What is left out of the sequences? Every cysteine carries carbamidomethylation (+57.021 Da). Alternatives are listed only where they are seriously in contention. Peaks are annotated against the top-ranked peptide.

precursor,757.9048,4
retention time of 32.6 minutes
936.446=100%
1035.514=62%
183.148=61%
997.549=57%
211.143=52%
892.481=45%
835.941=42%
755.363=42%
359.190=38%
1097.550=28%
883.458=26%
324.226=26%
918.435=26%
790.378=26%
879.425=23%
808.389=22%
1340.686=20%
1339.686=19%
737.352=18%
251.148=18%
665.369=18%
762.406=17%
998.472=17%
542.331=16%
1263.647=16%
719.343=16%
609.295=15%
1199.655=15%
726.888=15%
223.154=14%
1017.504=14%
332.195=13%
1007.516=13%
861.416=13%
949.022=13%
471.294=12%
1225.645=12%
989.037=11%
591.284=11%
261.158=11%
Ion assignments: {"359.190": "y3 +PDK", "755.363": "y7", "883.458": "y8 +K", "1097.550": "y10 +VD", "1225.645": "y11 +K", "1339.686": "y12 +N", "726.888": "y13²⁺ +I", "762.406": "y14²⁺ +A", "835.941": "y15²⁺ +F", "892.481": "y16²⁺ +I", "949.022": "y17²⁺ +I", "997.549": "y18²⁺ +P", "665.369": "y18³⁺", "609.295": "b6", "737.352": "b7 +Q", "808.389": "b8 +A", "879.425": "b9 +A", "936.446": "b10 +G", "1035.514": "b11 +V", "989.037": "y18-NH3²⁺", "591.284": "b6-H2O", "719.343": "b7-H2O", "790.378": "b8-H2O", "861.416": "b9-H2O", "918.435": "b10-H2O", "1017.504": "b11-H2O", "1007.516": "a11", "183.148": "internal-PI-CO", "211.143": "internal-PI", "261.158": "internal-IF", "324.226": "internal-PII", "332.195": "internal-IFA", "471.294": "internal-PIIF", "542.331": "internal-PIIFA", "1340.686": "y12 isotope"}
Putative peptide: EAISHAQAAGVPIIFAINKVDKPNANPDK (prob. 99%)
Modifications: none | Explained intensity: 92% | Bonds covered: 17 of 28 | Protein: Translation initiation factor IF-2 (infB, A5FJF9) | Organism: Flavobacterium johnsoniae | Measured neutral mass: 3027.590 Da | Residues the ladder does not order: E1-A6, V20-D21, P23-N26, P27-K29

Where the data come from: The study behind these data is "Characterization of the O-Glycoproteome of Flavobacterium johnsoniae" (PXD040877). The sample originates from Flavobacterium johnsoniae UW101. Sample details: strain: UW101; material: soluble fraction; extract: SDS-PAGE gel bands, trypsin digest. The peptides result from digestion with trypsin. The experiment used Orbitrap Fusion Lumos as its mass spectrometer.